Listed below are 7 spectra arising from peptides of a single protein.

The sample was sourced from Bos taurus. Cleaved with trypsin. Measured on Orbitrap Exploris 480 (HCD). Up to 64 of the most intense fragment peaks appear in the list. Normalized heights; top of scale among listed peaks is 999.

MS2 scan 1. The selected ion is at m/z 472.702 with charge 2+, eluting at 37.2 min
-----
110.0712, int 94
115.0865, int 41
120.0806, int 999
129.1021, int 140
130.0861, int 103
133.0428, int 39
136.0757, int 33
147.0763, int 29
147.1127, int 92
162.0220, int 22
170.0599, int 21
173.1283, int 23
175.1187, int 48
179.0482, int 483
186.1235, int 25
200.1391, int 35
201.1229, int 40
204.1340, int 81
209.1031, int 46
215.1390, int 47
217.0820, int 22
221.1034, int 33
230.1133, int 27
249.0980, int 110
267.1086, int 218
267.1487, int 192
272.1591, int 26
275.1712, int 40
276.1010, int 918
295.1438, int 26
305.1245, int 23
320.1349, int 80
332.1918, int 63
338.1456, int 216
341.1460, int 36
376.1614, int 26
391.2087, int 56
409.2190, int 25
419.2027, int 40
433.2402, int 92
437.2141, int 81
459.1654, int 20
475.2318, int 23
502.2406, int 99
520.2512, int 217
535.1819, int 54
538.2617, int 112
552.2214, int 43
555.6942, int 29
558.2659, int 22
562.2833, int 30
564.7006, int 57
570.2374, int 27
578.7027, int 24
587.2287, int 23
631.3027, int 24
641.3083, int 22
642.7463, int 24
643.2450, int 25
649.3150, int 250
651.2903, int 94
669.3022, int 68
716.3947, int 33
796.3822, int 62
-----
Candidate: EHAVTMPC(+57.02) 0.99
Labelled peaks: {"y2": 276.1010, "y1": 179.0482, "b2": 267.1086, "b5-18": 520.2512, "b3": 338.1456, "b5": 538.2617, "b2-18": 249.0980, "b6-18": 651.2903, "H immonium": 110.0712, "b4": 437.2141, "b3-18": 320.1349, "b6": 669.3022, "int HA": 209.1031, "int VT": 201.1229, "b4-18": 419.2027, "C(cam) immonium": 133.0428, "int AVT": 272.1591, "a4": 409.2190, "int VT-28": 173.1283, "a6": 641.3083}

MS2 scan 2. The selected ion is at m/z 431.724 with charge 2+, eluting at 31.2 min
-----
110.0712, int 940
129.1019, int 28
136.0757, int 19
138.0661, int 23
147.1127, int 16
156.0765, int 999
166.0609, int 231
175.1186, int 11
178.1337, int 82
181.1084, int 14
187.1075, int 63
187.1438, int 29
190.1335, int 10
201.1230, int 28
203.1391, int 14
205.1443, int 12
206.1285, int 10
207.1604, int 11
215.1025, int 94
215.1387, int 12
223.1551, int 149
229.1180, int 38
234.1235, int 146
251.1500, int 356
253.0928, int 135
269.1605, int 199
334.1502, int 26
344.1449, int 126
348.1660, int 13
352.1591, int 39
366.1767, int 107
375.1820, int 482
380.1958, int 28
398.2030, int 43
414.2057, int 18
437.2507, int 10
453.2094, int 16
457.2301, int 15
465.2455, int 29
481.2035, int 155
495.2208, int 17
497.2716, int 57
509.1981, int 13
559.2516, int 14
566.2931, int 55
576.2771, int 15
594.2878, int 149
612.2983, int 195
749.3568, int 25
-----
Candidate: LHDVELH 0.99
Labelled peaks: {"y1": 156.0765, "H immonium": 110.0712, "y6^2+": 375.1820, "b2": 251.1500, "y2": 269.1605, "y5": 612.2983, "int HDVE": 481.2035, "b5": 594.2878, "a2": 223.1551, "int HD": 253.0928, "int DVE": 344.1449, "b3": 366.1767, "int DV": 215.1025, "int DV-28": 187.1075, "y4": 497.2716, "a5": 566.2931, "y3": 398.2030, "int HDV": 352.1591, "int VE": 229.1180, "b4": 465.2455, "y3-18": 380.1958, "int VE-28": 201.1230, "y6": 749.3568, "y1-18": 138.0661, "int DVEL": 457.2301, "b5-18": 576.2771, "b3-18": 348.1660, "a4": 437.2507}

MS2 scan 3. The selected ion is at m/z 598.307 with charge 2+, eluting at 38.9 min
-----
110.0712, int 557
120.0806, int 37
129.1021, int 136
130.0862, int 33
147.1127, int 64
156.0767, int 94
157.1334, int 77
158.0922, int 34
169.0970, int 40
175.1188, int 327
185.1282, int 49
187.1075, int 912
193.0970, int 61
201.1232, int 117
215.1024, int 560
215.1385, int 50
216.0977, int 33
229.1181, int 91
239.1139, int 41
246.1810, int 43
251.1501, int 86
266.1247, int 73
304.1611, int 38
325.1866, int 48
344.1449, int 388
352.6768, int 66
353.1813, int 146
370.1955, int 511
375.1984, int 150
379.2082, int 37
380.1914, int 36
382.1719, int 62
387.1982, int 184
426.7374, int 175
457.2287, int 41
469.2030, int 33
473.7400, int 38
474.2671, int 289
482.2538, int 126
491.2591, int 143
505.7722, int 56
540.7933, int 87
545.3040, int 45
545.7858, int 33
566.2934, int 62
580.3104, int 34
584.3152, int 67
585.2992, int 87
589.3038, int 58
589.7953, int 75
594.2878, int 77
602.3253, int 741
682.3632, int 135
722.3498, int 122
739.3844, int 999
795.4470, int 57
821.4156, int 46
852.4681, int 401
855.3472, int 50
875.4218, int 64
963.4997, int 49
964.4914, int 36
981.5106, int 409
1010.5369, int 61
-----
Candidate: DVELHQVAER 0.99
Labelled peaks: {"y6": 739.3844, "a2": 187.1075, "y5": 602.3253, "b2": 215.1024, "H immonium": 110.0712, "y6^2+": 370.1955, "y8": 981.5106, "y7": 852.4681, "b3": 344.1449, "y1": 175.1188, "y4": 474.2671, "y7^2+": 426.7374, "y3": 375.1984, "y8^2+": 491.2591, "y8-18^2+": 482.2538, "b6": 722.3498, "int VE-28": 201.1232, "int VE": 229.1181, "y5-17": 585.2992, "y9^2+": 540.7933, "int LH": 251.1501, "b5": 594.2878, "prec-17^2+": 589.7953, "int HQ": 266.1247, "y5-18": 584.3152, "b8-17": 875.4218, "a5": 566.2934, "prec-18^2+": 589.3038, "y8-18": 963.4997, "b7": 821.4156, "b4": 457.2287, "y2": 304.1611, "int LHQ": 379.2082, "int ELH": 380.1914, "y8-17": 964.4914, "y1-17": 158.0922}

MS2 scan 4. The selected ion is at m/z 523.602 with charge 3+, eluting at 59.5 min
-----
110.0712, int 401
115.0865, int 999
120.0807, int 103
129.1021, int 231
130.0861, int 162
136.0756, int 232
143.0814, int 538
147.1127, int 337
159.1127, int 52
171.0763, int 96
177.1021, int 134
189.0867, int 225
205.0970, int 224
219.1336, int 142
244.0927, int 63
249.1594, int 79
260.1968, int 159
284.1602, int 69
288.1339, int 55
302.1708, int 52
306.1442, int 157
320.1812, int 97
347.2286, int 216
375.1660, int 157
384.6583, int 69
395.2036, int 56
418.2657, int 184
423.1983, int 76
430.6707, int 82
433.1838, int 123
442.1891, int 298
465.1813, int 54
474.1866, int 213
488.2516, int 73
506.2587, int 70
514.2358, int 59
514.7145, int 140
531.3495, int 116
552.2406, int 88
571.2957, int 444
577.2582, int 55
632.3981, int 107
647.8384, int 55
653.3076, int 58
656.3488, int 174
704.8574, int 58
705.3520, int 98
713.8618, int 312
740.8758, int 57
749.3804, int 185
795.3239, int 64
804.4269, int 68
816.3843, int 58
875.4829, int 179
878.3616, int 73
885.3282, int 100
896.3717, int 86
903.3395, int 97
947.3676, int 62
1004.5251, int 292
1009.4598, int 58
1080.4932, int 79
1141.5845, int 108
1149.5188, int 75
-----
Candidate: AADGLHENETLASLK 0.99
Labelled peaks: {"a2": 115.0865, "b2": 143.0814, "y10^2+": 571.2957, "H immonium": 110.0712, "y1": 147.1127, "y13^2+": 713.8618, "y9": 1004.5251, "y1-18": 129.1021, "y3": 347.2286, "int ENET": 474.1866, "y14^2+": 749.3804, "y4": 418.2657, "y8": 875.4829, "y12^2+": 656.3488, "y1-17": 130.0861, "y2": 260.1968, "y5": 531.3495, "y10": 1141.5845, "y6": 632.3981, "y13-17^2+": 705.3520, "int DGLH": 423.1983, "int EN": 244.0927, "y13-18^2+": 704.8574, "y12-17^2+": 647.8384}

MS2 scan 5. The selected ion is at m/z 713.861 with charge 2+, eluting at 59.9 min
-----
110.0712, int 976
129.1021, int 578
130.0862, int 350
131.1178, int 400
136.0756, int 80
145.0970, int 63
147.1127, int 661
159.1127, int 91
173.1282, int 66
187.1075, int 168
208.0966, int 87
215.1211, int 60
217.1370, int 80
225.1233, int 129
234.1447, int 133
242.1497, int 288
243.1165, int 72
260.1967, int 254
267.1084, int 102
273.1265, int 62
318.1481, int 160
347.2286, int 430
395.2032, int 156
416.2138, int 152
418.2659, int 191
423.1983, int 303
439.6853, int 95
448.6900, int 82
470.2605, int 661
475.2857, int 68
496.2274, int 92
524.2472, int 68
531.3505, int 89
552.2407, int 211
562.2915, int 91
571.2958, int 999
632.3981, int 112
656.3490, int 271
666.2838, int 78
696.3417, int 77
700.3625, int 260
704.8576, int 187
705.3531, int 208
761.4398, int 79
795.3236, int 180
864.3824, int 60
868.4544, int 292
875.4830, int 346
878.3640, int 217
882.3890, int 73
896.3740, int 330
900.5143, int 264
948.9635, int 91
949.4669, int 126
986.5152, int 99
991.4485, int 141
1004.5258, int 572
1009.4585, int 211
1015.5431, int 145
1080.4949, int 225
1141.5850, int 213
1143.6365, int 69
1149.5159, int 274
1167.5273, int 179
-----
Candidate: DGLHENETLASLK 0.99
Labelled peaks: {"y10^2+": 571.2958, "H immonium": 110.0712, "y1": 147.1127, "y1-18": 129.1021, "y9": 1004.5258, "y3": 347.2286, "y1-17": 130.0862, "y8": 875.4830, "b8": 896.3740, "b4": 423.1983, "b11-18": 1149.5159, "y12^2+": 656.3490, "y2": 260.1967, "b10": 1080.4949, "b8-18": 878.3640, "y10": 1141.5850, "b9": 1009.4585, "b5": 552.2407, "prec-17^2+": 705.3531, "y4": 418.2659, "prec-18^2+": 704.8576, "b7": 795.3236, "b11": 1167.5273, "a4": 395.2032, "b9-18": 991.4485, "y6": 632.3981, "int HE": 267.1084, "y9-18": 986.5152, "b8-18^2+": 439.6853, "b9-18^2+": 496.2274, "y10-18^2+": 562.2915, "y5": 531.3505, "b8^2+": 448.6900, "y7": 761.4398, "b6": 666.2838, "a5": 524.2472}

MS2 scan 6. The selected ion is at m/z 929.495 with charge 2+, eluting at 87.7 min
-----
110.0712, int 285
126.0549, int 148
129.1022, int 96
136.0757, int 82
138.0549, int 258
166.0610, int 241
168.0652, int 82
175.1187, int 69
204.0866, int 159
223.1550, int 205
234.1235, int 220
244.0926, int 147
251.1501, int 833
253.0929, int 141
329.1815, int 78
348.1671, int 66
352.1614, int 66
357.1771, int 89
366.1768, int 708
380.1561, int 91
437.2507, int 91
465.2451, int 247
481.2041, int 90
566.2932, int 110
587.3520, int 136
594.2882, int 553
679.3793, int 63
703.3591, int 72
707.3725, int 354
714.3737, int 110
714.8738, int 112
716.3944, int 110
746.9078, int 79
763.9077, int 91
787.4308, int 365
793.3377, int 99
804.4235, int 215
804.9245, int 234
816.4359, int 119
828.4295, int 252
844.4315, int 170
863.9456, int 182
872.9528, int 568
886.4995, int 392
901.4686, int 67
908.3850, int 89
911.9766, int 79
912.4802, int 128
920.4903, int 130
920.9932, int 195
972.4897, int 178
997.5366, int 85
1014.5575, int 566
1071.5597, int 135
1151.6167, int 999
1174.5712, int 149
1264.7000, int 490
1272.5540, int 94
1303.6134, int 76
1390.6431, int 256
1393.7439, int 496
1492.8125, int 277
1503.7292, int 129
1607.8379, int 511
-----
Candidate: LHDVELHQVAERVEAL 0.99
Labelled peaks: {"y10": 1151.6167, "b2": 251.1501, "b3": 366.1768, "y15^2+": 872.9528, "y9": 1014.5575, "b5": 594.2882, "y14": 1607.8379, "y12": 1393.7439, "y11": 1264.7000, "y8": 886.4995, "y7": 787.4308, "b6": 707.3725, "H immonium": 110.0712, "y13": 1492.8125, "b14^2+": 828.4295, "b4": 465.2451, "y14^2+ isotope": 804.9245, "y14^2+": 804.4235, "a2": 223.1550, "prec-18^2+ isotope": 920.9932, "b15^2+": 863.9456, "b8": 972.4897, "b7": 844.4315, "int HD": 253.0929, "y5": 587.3520, "b9": 1071.5597, "prec-18^2+": 920.4903, "a7": 816.4359, "b12^2+ isotope": 714.8738, "b12^2+": 714.3737, "a5": 566.2932, "y6": 716.3944, "b13^2+": 763.9077, "a4": 437.2507, "int HDVE": 481.2041, "y9-17": 997.5366, "y13^2+": 746.9078, "b3-18": 348.1671, "int HDV": 352.1614, "a6": 679.3793}

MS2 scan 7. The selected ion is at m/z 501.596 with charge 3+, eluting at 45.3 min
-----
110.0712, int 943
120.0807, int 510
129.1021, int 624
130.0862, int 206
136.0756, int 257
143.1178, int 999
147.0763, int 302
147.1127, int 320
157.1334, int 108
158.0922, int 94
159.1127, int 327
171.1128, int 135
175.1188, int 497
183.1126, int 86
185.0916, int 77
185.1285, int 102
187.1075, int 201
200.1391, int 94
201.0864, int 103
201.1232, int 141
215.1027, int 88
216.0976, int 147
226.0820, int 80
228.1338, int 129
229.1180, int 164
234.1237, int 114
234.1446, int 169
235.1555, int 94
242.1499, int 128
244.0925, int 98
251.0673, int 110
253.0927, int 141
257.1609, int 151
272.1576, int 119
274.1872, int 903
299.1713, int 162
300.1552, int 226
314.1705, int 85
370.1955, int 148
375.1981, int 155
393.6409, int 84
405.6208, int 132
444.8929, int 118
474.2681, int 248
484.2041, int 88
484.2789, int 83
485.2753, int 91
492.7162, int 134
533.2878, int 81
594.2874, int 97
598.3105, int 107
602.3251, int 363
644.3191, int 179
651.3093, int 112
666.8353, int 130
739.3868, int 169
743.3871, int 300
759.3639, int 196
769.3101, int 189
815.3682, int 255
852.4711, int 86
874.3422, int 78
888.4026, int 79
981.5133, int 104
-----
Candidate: (+57.02)-LHDVELHQVAER 0.85
Labelled peaks: {"a1": 143.1178, "H immonium": 110.0712, "y1": 175.1188, "y5": 602.3251, "y4": 474.2681, "int VAE": 300.1552, "y6": 739.3868, "int QVA": 299.1713, "y3": 375.1981, "y6^2+": 370.1955, "b1": 171.1128, "y11^2+": 666.8353, "y11^3+": 444.8929, "b5": 651.3093, "y10^2+": 598.3105, "y8": 981.5133, "y1-17": 158.0922, "y7": 852.4711}

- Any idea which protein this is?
  Guanine nucleotide-binding protein subunit beta-5 (GNB5, A0A3S5ZPL0).

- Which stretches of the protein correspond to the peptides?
  AADGLHENETLASLK (101-115), DGLHENETLASLK (103-115), LHDVELH (132-138), LHDVELHQVAER (132-143), LHDVELHQVAERVEAL (132-147), DVELHQVAER (134-143), EHAVTMPC (197-204).

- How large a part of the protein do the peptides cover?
  Coverage: 39 of 452 residues, 9%.